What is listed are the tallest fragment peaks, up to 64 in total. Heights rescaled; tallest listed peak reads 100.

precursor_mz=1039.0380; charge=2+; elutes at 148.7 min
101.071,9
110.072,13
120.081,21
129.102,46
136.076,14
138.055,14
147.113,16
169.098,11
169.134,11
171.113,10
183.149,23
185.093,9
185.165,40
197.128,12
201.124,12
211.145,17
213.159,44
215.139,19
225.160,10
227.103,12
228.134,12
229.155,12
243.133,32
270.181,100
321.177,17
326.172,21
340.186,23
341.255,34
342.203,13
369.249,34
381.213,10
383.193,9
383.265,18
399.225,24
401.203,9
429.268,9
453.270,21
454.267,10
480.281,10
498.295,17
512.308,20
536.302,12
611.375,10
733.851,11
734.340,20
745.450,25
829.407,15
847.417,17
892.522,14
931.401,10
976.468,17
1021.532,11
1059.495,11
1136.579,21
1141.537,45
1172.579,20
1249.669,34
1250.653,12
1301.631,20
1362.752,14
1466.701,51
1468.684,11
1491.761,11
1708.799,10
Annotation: 536.30 (y4), 1141.54 (y9), 1466.70 (y12), 733.85 (y12^2+), 213.16 (b2), 270.18 (b3), 369.25 (b4), 611.38 (b6), 185.17 (a2), 341.26 (a4), 326.17 (int(PLD)), 340.19 (int(LEP)), 342.20 (int(VLE)), 383.27 (int(IGVL)), 399.23 (int(GVLE)), 453.27 (int(LEPL)), 120.08 (imm. F), 136.08 (imm. Y)
Candidate peptides:
#1 VIGVLEPLDPEDYTKLEF | 0.80
#2 VIGVELPLDPEDYTKLEF | 0.05
Neutral mass: 2076.061 Da

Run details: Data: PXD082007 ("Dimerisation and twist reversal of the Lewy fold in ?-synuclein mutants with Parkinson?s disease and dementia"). Species of origin: Homo sapiens. Recorded for this sample: material: brain; extract: sarkosyl-insoluble fraction; method: label-free LC-MS/MS, Q Exactive Plus. Enzyme: trypsin. The fragmentation method was HCD.